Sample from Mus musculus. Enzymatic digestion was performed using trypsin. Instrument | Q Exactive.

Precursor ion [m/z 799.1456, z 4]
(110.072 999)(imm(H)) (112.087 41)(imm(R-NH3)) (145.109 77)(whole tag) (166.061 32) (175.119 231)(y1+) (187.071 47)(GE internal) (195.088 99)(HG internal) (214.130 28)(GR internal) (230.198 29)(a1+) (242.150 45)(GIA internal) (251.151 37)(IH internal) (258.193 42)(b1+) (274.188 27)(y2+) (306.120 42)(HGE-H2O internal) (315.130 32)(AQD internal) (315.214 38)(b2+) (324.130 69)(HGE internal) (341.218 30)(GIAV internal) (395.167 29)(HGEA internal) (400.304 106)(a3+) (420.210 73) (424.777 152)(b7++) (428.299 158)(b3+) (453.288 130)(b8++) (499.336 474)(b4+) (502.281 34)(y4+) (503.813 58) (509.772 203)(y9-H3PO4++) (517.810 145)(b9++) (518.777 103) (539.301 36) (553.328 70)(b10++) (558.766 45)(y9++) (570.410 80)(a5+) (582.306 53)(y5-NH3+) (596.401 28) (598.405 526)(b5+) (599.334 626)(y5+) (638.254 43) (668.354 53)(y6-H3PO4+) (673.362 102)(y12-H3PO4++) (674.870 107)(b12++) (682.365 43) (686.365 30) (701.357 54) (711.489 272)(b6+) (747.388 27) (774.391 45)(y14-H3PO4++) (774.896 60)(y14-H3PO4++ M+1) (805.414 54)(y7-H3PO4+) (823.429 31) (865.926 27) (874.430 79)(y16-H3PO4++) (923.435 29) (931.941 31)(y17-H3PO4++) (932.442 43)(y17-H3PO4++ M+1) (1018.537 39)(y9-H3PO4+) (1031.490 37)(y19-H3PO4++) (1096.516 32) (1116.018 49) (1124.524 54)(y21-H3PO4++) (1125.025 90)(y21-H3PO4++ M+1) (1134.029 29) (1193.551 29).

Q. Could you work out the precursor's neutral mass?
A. That works out to 3192.553 Da: (m/z − 1.00728) × 4.

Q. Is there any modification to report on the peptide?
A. Yes - an iTRAQ 4-plex tag on the N-terminus and phosphorylation on S23.

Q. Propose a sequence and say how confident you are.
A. (itraq4)-LGIAVIHGEAQDAESDLVDGRHS(ph)PPMVR
Chance of being right: 0.90
Next best: (itraq4)-LGIAVIHGEAQDAES(ph)DLVDGRHSPPMVR [0.05]

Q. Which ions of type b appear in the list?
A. b1, b2, b3, b4, b5, b6, b7, b8, b9, b10 and b12.

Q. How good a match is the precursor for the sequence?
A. m/z calculated: 799.1450. Resulting error: +0.7 ppm.

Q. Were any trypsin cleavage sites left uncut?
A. Missed after R21; count 1.